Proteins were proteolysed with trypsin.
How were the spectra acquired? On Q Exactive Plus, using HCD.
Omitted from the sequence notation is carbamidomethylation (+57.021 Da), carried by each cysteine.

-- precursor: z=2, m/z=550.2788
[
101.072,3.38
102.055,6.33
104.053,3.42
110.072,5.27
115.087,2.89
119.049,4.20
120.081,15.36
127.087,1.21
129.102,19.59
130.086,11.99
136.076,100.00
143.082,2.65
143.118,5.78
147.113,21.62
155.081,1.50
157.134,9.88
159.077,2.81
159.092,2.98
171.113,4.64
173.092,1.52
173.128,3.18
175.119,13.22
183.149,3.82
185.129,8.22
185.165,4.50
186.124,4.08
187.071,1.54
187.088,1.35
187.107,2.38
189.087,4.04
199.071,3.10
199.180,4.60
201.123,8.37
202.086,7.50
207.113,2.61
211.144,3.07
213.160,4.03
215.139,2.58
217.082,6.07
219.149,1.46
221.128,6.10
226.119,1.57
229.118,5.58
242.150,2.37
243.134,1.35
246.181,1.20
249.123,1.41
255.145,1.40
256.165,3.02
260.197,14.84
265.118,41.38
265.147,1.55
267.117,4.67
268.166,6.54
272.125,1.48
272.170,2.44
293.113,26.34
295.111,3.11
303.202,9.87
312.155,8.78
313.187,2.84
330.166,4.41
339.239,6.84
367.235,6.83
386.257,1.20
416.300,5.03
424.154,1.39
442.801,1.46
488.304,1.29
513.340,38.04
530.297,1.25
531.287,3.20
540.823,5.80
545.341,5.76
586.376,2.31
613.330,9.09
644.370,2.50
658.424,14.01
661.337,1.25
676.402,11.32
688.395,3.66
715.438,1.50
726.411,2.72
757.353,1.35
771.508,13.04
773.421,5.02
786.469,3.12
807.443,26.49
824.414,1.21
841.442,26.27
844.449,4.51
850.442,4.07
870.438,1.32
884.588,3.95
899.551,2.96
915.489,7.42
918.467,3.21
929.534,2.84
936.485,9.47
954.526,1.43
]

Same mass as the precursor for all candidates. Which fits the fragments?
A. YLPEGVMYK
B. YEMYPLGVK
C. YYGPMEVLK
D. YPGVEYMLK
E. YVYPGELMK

Answer: B (YEMYPLGVK).

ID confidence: confident, 99%
Peaks accounted for: 102.055 imm E | 104.053 imm M | 129.102 y1-H2O | 130.086 y1-NH3 | 136.076 imm Y | 143.118 internal LG-CO | 147.113 y1 | 171.113 internal LG | 183.149 internal PL-CO | 211.144 internal PL | 246.181 y2 | 265.118 a2 | 267.117 internal MY-CO | 268.166 internal PLG | 293.113 b2 | 295.111 internal MY | 303.202 y3 | 367.235 internal PLGV | 424.154 b3 | 513.340 y5 | 676.402 y6 | 807.443 y7 | 918.467 y8-H2O | 936.485 y8